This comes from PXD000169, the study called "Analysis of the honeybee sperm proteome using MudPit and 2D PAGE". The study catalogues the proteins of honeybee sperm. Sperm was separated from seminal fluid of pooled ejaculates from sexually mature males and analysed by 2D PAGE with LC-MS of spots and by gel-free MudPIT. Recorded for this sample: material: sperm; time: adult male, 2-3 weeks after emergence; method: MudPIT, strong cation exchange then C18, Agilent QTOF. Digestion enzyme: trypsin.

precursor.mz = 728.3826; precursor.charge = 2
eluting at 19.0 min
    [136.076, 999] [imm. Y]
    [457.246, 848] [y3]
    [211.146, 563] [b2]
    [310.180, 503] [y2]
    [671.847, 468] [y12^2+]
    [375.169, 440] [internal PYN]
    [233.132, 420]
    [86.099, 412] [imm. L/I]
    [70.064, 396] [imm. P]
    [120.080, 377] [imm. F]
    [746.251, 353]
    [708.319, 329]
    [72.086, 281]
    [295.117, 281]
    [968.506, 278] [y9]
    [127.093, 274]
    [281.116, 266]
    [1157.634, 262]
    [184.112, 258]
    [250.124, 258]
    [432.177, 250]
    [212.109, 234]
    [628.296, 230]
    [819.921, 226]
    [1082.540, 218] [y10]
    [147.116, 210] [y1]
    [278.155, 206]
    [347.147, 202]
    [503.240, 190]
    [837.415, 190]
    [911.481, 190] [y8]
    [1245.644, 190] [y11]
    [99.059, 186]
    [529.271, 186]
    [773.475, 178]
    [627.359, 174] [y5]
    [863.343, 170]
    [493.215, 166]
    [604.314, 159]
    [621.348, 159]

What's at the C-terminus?
Lysine, symbol K.

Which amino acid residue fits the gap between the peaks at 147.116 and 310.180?
A residue mass of 163.063, that of tyrosine (Y), matches the observed gap of 163.064.

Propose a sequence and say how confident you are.
IPYNGNVAAVFYK
Confidence in the match: near certain
Alternative assignments: n/a